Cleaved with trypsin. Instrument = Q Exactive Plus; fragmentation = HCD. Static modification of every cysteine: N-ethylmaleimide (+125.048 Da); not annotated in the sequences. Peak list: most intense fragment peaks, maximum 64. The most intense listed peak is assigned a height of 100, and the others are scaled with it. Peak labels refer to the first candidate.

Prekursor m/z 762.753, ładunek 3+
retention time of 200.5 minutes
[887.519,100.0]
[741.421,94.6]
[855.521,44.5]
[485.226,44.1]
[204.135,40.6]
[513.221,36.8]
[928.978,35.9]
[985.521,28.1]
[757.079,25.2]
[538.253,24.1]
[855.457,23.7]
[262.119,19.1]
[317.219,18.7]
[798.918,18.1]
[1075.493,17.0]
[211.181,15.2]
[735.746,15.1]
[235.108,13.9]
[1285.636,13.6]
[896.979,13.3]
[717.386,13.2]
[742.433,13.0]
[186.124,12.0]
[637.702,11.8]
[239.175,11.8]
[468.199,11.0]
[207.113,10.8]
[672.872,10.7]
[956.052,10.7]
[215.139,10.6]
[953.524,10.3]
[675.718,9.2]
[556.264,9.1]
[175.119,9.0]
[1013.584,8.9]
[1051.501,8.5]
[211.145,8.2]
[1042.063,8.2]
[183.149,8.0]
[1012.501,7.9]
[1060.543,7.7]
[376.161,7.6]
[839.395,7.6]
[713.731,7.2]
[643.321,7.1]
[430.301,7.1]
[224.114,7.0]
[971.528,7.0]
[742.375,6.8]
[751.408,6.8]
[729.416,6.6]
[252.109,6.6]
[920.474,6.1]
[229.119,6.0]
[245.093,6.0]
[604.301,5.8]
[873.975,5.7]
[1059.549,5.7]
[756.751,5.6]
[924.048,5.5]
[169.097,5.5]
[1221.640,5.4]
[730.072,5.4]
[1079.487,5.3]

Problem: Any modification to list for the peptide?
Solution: Yes. Present: oxidation on M15.

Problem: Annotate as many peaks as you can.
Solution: 204.14: y_2 | 317.22: y_3 | 430.30: y_4 | 887.52: y_15²⁺ | 956.05: y_16²⁺ | 637.70: y_16³⁺ | 675.72: y_17³⁺ | 713.73: y_18³⁺ | 262.12: b_2 | 376.16: b_3 | 513.22: b_4 | 1051.50: b_9 | 604.30: b_10²⁺ | 742.38: b_12²⁺ | 798.92: b_13²⁺ | 855.46: b_14²⁺ | 928.98: b_15²⁺ | 985.52: b_16²⁺ | 1042.06: b_17²⁺ | 186.12: y_2-H2O | 855.52: y_15-CH4SO²⁺ | 924.05: y_16-CH4SO²⁺ | 245.09: b_2-NH3 | 920.47: b_15-NH3²⁺ | 485.23: a_4 | 741.42: prec-CH4SO³⁺ | 756.75: prec-H2O³⁺ | 757.08: prec-NH3³⁺ | 224.11: NH-CO internal | 252.11: NH internal

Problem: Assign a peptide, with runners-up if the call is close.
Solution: FNNHPVLNDRYLLLM(ox)LLGK - 0.99